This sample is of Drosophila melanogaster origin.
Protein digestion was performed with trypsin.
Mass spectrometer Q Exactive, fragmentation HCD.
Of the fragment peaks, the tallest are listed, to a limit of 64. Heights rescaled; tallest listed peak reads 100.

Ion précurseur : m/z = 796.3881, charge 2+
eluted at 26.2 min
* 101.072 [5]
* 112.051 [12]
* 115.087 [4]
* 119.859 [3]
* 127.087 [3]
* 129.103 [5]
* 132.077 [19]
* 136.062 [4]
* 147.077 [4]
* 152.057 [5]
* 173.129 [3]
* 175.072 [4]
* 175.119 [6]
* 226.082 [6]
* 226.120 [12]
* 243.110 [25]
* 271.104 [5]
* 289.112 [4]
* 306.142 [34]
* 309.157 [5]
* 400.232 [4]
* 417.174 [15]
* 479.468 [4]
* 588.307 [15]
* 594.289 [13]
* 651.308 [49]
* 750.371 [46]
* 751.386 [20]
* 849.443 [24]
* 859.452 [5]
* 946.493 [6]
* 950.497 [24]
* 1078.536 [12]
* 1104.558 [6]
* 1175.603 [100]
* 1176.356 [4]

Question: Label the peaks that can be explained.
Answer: 175.119 is y1, 594.289 is y6, 651.308 is y7, 750.371 is y8, 849.443 is y9, 950.497 is y10, 1175.603 is y12, 588.307 is y12^2, 175.072 is b2, 289.112 is b3, 417.174 is b4, 271.104 is b3-18, 147.077 is a2, 226.120 is internal QP, 243.110 is internal NQ, 101.072 is imm Q

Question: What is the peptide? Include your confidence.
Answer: SSNQPQTVVGSSSTGR
ID confidence: 99%

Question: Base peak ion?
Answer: That's y12 at m/z 1175.603, in other words the last 12 residues (PQTVVGSSSTGR), charge 1+.

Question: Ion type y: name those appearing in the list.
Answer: y1, y6, y7, y8, y9, y10 and y12.

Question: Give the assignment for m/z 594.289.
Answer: What appears at m/z 594.289 is y6, namely the last 6 residues (SSSTGR), charge 1+.

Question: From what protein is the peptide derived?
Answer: LD08056p (sip2, Q7KTL5), residues 437 to 452 (shared; other genes: 2).